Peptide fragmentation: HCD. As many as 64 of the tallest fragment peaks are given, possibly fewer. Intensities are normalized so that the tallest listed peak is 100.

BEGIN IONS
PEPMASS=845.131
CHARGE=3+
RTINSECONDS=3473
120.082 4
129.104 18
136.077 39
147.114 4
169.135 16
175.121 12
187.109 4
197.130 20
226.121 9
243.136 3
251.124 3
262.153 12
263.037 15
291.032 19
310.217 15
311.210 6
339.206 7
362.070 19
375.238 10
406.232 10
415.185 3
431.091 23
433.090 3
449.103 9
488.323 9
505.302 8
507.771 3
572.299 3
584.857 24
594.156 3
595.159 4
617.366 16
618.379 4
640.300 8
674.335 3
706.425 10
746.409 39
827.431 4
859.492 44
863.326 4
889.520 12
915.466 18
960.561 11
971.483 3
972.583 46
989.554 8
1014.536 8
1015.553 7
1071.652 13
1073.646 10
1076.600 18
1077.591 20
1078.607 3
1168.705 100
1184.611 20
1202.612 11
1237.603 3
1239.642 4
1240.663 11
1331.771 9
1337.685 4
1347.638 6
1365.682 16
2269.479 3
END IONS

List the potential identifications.
KFPQGLEDVSTYPVLIEELLSR
ID confidence: 0.99

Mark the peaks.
[(1168.705, "y10"), (972.583, "y8"), (859.492, "y7"), (746.409, "y6"), (136.077, "Y immonium"), (584.857, "y10^2+"), (197.130, "int PV"), (1184.611, "b11-H2O"), (915.466, "b8"), (617.366, "y5"), (1365.682, "b12"), (169.135, "int PV-CO"), (310.217, "int PVL"), (1071.652, "y9"), (262.153, "y2"), (175.121, "y1"), (1202.612, "b11"), (375.238, "y3"), (1331.771, "y11"), (488.323, "y4"), (226.121, "int PQ"), (640.300, "int PQGLED"), (1014.536, "b9"), (187.109, "int VS"), (120.082, "F immonium"), (1337.685, "a12"), (415.185, "int GLED"), (674.335, "b12-H2O^2+"), (243.136, "int LE"), (507.771, "b9^2+")]

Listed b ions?
b8, b9, b11 and b12.

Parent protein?
Dipeptidase 2 (DPEP2, Q9H4A9), residues 357 to 378.

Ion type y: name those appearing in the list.
y1, y2, y3, y4, y5, y6, y7, y8, y9, y10 and y11.

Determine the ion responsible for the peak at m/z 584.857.
mz=584.857; ion=y10^2+; description=the last 10 residues (PVLIEELLSR), charge 2+